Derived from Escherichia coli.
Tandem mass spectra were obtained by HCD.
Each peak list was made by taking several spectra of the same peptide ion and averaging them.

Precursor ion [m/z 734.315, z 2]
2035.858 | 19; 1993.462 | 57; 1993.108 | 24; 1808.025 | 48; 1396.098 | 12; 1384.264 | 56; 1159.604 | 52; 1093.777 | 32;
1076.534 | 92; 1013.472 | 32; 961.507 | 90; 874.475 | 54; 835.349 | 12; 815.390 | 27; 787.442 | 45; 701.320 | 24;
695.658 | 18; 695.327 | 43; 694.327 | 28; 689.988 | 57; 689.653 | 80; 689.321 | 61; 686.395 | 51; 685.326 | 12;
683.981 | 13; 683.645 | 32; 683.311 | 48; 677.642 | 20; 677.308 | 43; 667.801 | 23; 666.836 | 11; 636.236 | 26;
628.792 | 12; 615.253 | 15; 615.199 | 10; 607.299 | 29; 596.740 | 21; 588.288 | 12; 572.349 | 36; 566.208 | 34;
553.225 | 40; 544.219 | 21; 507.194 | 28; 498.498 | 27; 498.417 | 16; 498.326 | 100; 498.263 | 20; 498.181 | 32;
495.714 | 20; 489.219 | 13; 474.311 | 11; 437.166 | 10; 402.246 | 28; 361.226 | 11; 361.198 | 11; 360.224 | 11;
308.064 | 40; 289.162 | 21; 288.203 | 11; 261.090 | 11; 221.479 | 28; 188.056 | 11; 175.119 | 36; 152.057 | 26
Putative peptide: S[Phospho]SHDSSTNGLINR
Assignment confidence: 0.60
Alternatives: SS[Phospho]HDSSTNGLINR, probability 0.40
Protein match: Glucose-6-phosphate isomerase (pgi, P0A6T1)
Residues: 531-543
Interpreted peaks under the best match: y1 175.119, y2 289.162, y3 402.246, y5 572.349, y6 686.395, y7 787.442, y8 874.475, y9 961.507, y10 1076.534, y11^2 607.299, precursor-H3PO4^2 685.326